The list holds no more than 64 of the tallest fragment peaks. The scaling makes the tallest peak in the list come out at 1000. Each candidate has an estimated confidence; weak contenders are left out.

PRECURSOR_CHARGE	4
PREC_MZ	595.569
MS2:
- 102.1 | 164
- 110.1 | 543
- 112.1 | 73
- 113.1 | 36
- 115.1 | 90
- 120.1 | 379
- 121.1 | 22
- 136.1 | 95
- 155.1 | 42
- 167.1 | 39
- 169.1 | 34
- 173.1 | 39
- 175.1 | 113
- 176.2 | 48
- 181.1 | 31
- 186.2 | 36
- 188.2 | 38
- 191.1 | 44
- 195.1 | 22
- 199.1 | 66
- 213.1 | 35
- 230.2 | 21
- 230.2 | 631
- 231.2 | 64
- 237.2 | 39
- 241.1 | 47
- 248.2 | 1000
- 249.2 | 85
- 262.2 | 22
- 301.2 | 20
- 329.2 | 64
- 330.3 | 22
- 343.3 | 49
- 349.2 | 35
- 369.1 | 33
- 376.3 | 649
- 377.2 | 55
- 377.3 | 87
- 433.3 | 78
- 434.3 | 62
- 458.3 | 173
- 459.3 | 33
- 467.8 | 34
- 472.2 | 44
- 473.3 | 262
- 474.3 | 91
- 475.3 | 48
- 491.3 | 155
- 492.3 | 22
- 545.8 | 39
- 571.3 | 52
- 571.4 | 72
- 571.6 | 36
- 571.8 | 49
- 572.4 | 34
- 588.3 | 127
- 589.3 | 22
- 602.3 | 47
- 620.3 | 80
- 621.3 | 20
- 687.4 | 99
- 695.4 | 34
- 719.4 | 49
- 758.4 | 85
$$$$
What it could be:
#1 [TMT6plex]-NEK[TMT6plex]LMEALAYAVPDNSR | 90%
Molecular formula: C98[13C]8H173N25[15N]2O32S
Matched intensity: 27%
Neutral mass: 2378.247 Da
Matched peaks:
136.1	imm. Y
175.1	y1
262.2	y2
376.3	y3
377.2	y3 isotope
473.3	b2
474.3	b2 isotope
491.3	y4
492.3	y4 isotope
571.3	y5-NH3
588.3	y5
589.3	y5 isotope
687.4	y6
758.4	y7

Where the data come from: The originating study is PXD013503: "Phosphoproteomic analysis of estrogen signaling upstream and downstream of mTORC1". The sample was sourced from Homo sapiens. Sample conditions: strain: MCF-7; material: cells; mixed conditions: estrogen; estrogen plus rapamycin. Analysis was carried out on Q Exactive. Expect fragment mass errors of up to 0.5 m/z.